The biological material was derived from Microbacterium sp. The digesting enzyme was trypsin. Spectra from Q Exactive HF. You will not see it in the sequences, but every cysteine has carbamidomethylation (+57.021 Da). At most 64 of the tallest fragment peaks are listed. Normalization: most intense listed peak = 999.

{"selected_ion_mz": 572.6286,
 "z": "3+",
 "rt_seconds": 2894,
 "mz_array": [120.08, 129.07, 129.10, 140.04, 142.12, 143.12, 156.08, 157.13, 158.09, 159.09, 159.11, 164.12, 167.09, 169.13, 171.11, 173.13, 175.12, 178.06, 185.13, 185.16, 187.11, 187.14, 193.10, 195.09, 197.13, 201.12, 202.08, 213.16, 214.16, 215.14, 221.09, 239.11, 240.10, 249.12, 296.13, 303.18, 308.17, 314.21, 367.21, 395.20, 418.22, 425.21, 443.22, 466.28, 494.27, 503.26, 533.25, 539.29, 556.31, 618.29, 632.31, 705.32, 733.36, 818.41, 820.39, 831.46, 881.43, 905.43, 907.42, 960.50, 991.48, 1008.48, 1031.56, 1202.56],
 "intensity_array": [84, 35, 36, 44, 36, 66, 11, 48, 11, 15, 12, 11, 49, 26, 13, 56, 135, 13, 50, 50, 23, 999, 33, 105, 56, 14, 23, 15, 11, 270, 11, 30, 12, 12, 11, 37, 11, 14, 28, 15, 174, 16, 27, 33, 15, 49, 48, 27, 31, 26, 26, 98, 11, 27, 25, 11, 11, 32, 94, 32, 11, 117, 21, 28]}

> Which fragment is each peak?
175.12 (y1 +R); 418.22 (y3 +GW); 533.25 (y4 +D); 632.31 (y5 +V); 733.36 (y6 +T); 820.39 (y7 +S); 907.42 (y8 +S); 1008.48 (y9 +T); 1202.56 (y11 +GH); 215.14 (b2 +TL); 314.21 (b3 +V); 158.09 (y1-NH3); 197.13 (b2-H2O); 187.14 (a2); 143.12 (int(IG-CO)); 167.09 (int(GH-CO)); 171.11 (int(IG)); 173.13 (int(SI-CO)); 185.16 (int(LV-CO)); 195.09 (int(GH)); 201.12 (int(SI)); 213.16 (int(LV)); 239.11 (int(HT)); 296.13 (int(GHT)); 308.17 (int(IGH)); 395.20 (int(SIGH)); 159.09 (immonium W)

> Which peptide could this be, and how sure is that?
- TLVSIGHTSSTVDGWR (99%)
Probable second peptide in the scan: QISNLQQSISDAEQR, 3+, precursor 572.96. Ions: 303.18 (y2); 443.22 (b4); 503.26 (y4); 556.31 (b5); 618.29 (y5); 705.32 (y6); 905.43 (y8)